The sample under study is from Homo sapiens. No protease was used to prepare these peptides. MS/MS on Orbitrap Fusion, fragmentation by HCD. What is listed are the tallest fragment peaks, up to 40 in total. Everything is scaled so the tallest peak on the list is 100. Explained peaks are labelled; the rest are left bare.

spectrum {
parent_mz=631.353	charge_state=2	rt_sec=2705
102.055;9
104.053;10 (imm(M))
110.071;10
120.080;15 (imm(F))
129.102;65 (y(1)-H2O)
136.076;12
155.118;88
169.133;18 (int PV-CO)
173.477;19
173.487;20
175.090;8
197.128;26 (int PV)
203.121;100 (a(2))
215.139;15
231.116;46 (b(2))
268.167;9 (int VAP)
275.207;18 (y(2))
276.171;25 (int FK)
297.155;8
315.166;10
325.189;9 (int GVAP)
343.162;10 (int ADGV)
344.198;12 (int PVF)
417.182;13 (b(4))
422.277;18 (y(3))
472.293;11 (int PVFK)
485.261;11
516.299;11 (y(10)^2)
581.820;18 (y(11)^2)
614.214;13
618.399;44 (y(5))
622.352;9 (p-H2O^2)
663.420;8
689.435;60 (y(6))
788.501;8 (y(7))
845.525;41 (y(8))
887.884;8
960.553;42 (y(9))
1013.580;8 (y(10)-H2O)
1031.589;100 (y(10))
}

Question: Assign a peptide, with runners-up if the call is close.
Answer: VMADGVAPVFKK
Assignment confidence: near certain, 99%

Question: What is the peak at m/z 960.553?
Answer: Assignment for m/z 960.553: y(9), i.e. the last 9 residues (DGVAPVFKK), charge 1+.

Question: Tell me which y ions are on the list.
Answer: y2, y3, y5, y6, y7, y8, y9, y10 and y11.

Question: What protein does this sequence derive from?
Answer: WW domain-binding protein 4 (WBP4, O75554), residues 347 to 358.

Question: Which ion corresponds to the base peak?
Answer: Assignment for m/z 1031.589: y(10), i.e. the last 10 residues (ADGVAPVFKK), charge 1+.